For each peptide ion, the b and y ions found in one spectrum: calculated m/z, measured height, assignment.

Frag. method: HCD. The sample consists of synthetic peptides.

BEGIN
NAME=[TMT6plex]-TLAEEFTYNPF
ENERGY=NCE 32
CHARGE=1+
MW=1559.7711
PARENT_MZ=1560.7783
       m/z  intensità assegnazione
   263.139         70         y2
   331.218        170         b1
   377.182         30         y3
   444.302        220         b2
   515.339        320         b3
   644.382        480         b4
   773.424        999         b5
   920.493        879         b6
  1021.540        919         b7
  1184.604        340         b8
  1298.647        819         b9
  1395.699         30        b10
END

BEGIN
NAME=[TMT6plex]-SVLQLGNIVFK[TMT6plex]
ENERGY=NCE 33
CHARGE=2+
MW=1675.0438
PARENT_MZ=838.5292
       m/z  intensità assegnazione
   317.202        639         b1
   376.276        889         y1
   416.271        999         b2
   523.344        969         y2
   529.355        889         b3
   622.413        629         y3
   657.413        999         b4
   735.497        180         y4
   770.497        509         b5
   827.519        160         b6
   849.540        150         y5
   906.561        579         y6
   941.562        260         b7
  1019.645        280         y7
  1054.646        220         b8
  1147.704        180         y8
  1153.714        180         b9
  1260.788        160         y9
  1300.783         70        b10
  1359.856         40        y10
END

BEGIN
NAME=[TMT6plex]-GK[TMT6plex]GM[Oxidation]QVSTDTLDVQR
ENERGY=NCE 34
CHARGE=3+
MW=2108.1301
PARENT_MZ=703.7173
       m/z  intensità assegnazione
   175.119        420         y1
   287.192         20         b1
   303.178         60         y2
   322.728         40      b2 2+
   351.239         40      b3 2+
   402.246        999         y3
   424.757         80      b4 2+
   488.786        200      b5 2+
   517.273         60         y4
   538.320        250      b6 2+
   581.836        100      b7 2+
   630.357         60         y5
   632.360         50      b8 2+
   689.874        280      b9 2+
   731.405        450         y6
   740.398        100     b10 2+
   796.940         40     b11 2+
   846.432        120         y7
   854.453        360     b12 2+
   903.987         20     b13 2+
   947.479        100         y8
   968.017         50     b14 2+
  1034.511        240         y9
  1133.580         60        y10
END

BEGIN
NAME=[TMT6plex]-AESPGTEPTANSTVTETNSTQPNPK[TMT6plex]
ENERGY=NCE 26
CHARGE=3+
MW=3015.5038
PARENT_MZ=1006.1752
       m/z  intensità assegnazione
   342.716         60      y4 2+
   376.276         20         y1
   406.745         20      y5 2+
   430.250         30         b2
   473.328        330         y2
   517.282         90         b3
   587.371         40         y3
   608.330         20      y9 2+
   671.356         20         b5
   684.424        999         y4
   723.375         20     y11 2+
   772.404         80         b6
   812.483         80         y5
   901.446        390         b7
   913.530         90         y6
  1000.562        100         y7
  1058.540         10     y18 2+
  1099.547         30         b9
  1114.605         70         y8
  1170.584         60        b10
  1215.653         50         y9
  1284.627         40        b11
  1344.696         20        y10
  1371.659         20        b12
  1445.743         40        y11
  1472.707         20        b13
  1571.775         60        b14
  1672.823         10        b15
  1801.865         10        b16
END

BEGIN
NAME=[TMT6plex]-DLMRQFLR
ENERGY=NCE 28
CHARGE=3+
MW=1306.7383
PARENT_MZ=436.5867
       m/z  intensità assegnazione
   175.119        519         y1
   282.169         10      y4 2+
   288.203        120         y2
   345.197        589         b1
   360.219         30      y5 2+
   373.215        300      b4 2+
   425.739         40      y6 2+
   435.271        250         y3
   458.281        609         b2
   482.281        999      y7 2+
   510.779        509      b6 2+
   563.330        380         y4
   567.321        400      b7 2+
   589.322        240         b3
   745.423         30         b4
  1020.550         20         b6
END

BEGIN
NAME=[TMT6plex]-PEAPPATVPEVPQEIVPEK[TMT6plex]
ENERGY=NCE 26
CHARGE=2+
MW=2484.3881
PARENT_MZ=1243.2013
       m/z  intensità assegnazione
   376.276        150         y1
   456.266        280         b2
   527.303        559         b3
   602.371        999         y3
   624.355         90         b4
   701.440        160         y4
   792.445         90         b6
   814.524         60         y5
   893.493        180         b7
   943.566         30         y6
   980.054        230     y16 2+
   992.561        490         b8
  1071.625         20         y7
  1168.677        330         y8
  1218.657         90        b10
  1267.746         40         y9
  1317.725        320        b11
  1493.841        250        y11
  1592.910         30        y12
  1671.879         20        b14
  1693.957         20        y13
  1784.963         40        b15
  1862.047         20        y15
  1884.032        100        b16
  1959.100         90        y16
END

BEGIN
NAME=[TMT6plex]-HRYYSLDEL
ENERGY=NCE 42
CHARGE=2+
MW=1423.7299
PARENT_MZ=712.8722
       m/z  intensità assegnazione
   132.102        180         y1
   367.229        230         b1
   376.171         10         y3
   425.232        170      b4 2+
   468.748        320      b5 2+
   523.330         80         b2
   525.290        110      b6 2+
   582.804        999      b7 2+
   647.325         70      b8 2+
   849.457         30         b4
   936.489        100         b5
  1049.573         30         b6
  1058.515         30         y8
  1164.600        140         b7
END

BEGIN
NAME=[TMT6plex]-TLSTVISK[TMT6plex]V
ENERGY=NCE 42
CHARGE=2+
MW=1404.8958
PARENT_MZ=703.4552
       m/z  intensità assegnazione
   331.218        999         b1
   444.302        410         b2
   475.344        260         y2
   531.334        569         b3
   562.376        699         y3
   632.382        729         b4
   644.916        559      b8 2+
   675.460        480         y4
   731.450        789         b5
   774.529        270         y5
   844.534        400         b6
   875.576        170         y6
   931.566        210         b7
   962.608        250         y7
  1075.692        160         y8
END

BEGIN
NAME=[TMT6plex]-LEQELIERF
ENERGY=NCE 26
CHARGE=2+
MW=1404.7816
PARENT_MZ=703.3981
       m/z  intensità assegnazione
   322.187        280         y2
   343.254        170         b1
   451.230        110         y3
   472.297        320         b2
   620.859        999      b8 2+
   677.398        220         y5
   729.398        400         b4
   842.482        500         b5
   934.499        320         y7
   955.566        460         b6
  1063.542        340         y8
  1084.609        440         b7
END

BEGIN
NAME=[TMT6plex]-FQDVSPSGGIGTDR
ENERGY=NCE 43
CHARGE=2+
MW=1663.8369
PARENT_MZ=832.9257
       m/z  intensità assegnazione
   175.119        809         y1
   290.146         60         y2
   377.239        370         b1
   448.215         90         y4
   505.297        170         b2
   561.299         30         y5
   618.321         60         y6
   620.324        999         b3
   675.342         60         y7
   719.393        200         b4
   806.425        310         b5
   859.427        160         y9
   946.459        120        y10
  1045.527        310        y11
  1104.552         80         b9
  1160.554         70        y12
  1288.613         40        y13
END

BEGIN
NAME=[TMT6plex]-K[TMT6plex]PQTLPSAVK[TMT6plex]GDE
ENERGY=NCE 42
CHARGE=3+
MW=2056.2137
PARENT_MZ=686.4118
       m/z  intensità assegnazione
   148.060         40         y1
   263.087         10         y2
   294.218        460      b1 2+
   342.744        120      b2 2+
   406.773        979      b3 2+
   457.297        999      b4 2+
   513.839        290      b5 2+
   516.282         20      y8 2+
   562.366         20      b6 2+
   587.428        729         b1
   605.882         90      b7 2+
   641.400         50      b8 2+
   677.367        310         y4
   776.435        130         y5
   812.539         90         b3
   847.472         90         y6
   869.563         60     b10 2+
   913.587         80         b4
   934.504        140         y7
  1026.671         50         b5
  1031.557        320         y8
  1144.641         20         y9
  1245.689         10        y10
  1281.793         10         b8
END

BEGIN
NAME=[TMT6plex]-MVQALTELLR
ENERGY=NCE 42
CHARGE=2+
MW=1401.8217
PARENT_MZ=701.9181
       m/z  intensità assegnazione
   175.119        999         y1
   288.203        100         y2
   361.211        769         b1
   401.287        340         y3
   460.279        390         b2
   530.330         70         y4
   588.338        599         b3
   631.377        180         y5
   659.375        759         b4
   744.461        150         y6
   772.459        360         b5
   815.499        180         y7
   873.507        220         b6
   943.557        220         y8
  1002.549        310         b7
  1042.625        310         y9
  1115.633         60         b8
END